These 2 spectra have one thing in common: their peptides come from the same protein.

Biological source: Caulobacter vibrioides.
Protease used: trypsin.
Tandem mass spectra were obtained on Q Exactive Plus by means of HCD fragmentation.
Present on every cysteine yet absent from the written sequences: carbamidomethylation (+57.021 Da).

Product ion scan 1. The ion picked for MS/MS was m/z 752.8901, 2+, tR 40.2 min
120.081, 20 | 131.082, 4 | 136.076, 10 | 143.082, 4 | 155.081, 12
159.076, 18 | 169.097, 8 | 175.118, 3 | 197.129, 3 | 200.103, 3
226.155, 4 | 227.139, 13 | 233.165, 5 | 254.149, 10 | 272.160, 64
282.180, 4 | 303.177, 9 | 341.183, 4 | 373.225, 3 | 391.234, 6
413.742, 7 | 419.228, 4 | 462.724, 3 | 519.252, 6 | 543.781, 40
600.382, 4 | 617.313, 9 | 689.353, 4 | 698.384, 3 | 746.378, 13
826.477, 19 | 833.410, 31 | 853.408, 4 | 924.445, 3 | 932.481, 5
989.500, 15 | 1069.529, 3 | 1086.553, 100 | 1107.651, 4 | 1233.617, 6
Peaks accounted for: 175.118 y1; 303.177 y2; 519.252 y4; 689.353 y6; 746.378 y7; 833.410 y8; 932.481 y9; 989.500 y10; 1086.553 y11; 543.781 y11²⁺; 1233.617 y12; 617.313 y12²⁺; 159.076 b2; 272.160 b3; 419.228 b4; 1069.529 y11-NH3; 254.149 b3-H2O; 131.082 a2; 391.234 a4; 155.081 PG internal; 341.183 PGVS internal; 120.081 imm(F)
Best hit: SALFPGVSGAVSEQR
Certainty: confident, 99%

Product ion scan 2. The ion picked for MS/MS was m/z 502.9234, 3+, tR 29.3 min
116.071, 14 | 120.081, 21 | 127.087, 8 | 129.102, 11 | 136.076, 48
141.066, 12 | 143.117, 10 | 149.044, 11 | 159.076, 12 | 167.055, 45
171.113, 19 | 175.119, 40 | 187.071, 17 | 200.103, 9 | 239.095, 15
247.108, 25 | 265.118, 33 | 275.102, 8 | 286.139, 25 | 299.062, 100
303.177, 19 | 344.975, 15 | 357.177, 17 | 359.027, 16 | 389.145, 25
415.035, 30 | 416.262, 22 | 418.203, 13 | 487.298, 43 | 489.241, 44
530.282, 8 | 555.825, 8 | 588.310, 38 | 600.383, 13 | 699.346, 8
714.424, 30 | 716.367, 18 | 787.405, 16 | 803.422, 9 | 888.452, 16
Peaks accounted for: 175.119 y1; 418.203 y3; 489.241 y4; 588.310 y5; 716.367 y6; 787.405 y7; 888.452 y8; 187.071 b2; 286.139 b3; 357.177 b4; 699.346 y6-NH3; 159.076 a2; 136.076 imm(Y)
Best hit: ADVAVYTAQVAQDR
Certainty: confident, 99%
Further peaks fit a co-eluting peptide: EYNLALGAR (2+, m/z 503.77): 303.177 y3; 416.262 y4; 487.298 y5; 600.383 y6; 714.424 y7

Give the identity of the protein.
Outer membrane efflux protein (CCNA_00849, A0A0H3C7Y7).

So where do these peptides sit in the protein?
SALFPGVSGAVSEQR (95-109), ADVAVYTAQVAQDR (231-244).

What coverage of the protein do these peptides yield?
Covered residues: 29/467 (6%).